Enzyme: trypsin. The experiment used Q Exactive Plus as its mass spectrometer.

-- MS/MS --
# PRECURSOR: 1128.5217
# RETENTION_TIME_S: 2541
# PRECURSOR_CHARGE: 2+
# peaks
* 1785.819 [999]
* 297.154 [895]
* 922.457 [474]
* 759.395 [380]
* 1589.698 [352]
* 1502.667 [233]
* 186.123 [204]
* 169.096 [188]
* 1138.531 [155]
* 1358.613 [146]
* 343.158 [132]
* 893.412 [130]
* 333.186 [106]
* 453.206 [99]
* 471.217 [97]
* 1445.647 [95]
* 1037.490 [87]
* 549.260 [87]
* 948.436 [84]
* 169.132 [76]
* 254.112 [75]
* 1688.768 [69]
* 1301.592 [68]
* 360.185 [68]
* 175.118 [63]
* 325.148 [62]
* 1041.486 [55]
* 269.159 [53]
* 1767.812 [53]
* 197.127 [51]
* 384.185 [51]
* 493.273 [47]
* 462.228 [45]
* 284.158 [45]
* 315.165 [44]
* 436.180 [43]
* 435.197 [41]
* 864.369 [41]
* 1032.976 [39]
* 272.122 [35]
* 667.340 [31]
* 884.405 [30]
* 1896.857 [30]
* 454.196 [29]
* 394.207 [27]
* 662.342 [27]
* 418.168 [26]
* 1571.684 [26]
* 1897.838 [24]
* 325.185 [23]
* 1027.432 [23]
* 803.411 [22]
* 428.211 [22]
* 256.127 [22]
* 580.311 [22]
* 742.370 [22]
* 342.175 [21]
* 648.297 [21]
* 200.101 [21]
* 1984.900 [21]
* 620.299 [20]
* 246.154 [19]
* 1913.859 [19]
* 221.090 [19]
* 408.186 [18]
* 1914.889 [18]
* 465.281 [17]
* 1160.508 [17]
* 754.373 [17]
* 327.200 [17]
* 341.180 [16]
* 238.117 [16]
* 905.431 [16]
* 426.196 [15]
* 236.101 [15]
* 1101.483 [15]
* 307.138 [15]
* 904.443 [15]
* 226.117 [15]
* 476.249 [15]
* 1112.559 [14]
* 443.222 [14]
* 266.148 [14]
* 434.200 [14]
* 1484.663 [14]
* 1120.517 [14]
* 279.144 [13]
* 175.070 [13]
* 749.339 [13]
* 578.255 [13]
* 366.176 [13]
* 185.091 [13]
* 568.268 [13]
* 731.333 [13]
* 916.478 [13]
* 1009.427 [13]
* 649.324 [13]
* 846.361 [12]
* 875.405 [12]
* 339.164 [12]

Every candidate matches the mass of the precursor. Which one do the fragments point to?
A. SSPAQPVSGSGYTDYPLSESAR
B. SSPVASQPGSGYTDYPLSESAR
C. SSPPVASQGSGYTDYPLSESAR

Option: A; peptide: SSPAQPVSGSGYTDYPLSESAR. Matched fragment ions of the b and y series: 27 for A, 19 for B and 19 for C.

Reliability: 99%
Annotated peaks: 1785.819: y(17), 297.154: int(PAQ), 922.457: y(8), 759.395: y(7), 1589.698: y(15), 1502.667: y(14), 169.096: int(PA), 1138.531: y(10), 1358.613: y(12), 343.158: b(4), 893.412: y(17)^2, 333.186: y(3), 453.206: b(5)-H2O, 471.217: b(5), 1445.647: y(13), 1037.490: y(9), 549.260: y(5), 948.436: y(18)-H2O^2, 169.132: int(PV-CO), 254.112: b(3)-H2O, 1688.768: y(16), 1301.592: y(11), 175.118: y(1), 325.148: b(4)-H2O, 1041.486: y(20)^2, 1767.812: y(17)-H2O, 197.127: int(PV), 384.185: int(SPAQ), 493.273: int(PAQPV), 462.228: y(4), 284.158: int(PVS), 315.165: a(4), 1032.976: y(20)-NH3^2, 272.122: b(3), 667.340: b(7), 884.405: y(17)-H2O^2, 1896.857: y(18)-NH3, 394.207: int(PAQP), 662.342: y(6), 1571.684: y(15)-H2O, 325.185: int(QPV), 428.211: int(PVSGS), 256.127: int(SPA), 742.370: y(7)-NH3, 200.101: int(AQ), 1984.900: y(19), 246.154: y(2), 221.090: int(GY), 754.373: b(8), 341.180: int(PVSG), 238.117: int(SPA-H2O), 905.431: y(8)-NH3, 1101.483: b(12)-NH3, 904.443: y(8)-H2O, 226.117: int(QP), 443.222: a(5), 266.148: int(PVS-H2O), 1484.663: y(14)-H2O, 1120.517: y(10)-H2O, 175.070: b(2), 185.091: int(SP), 568.268: b(6), 649.324: b(7)-H2O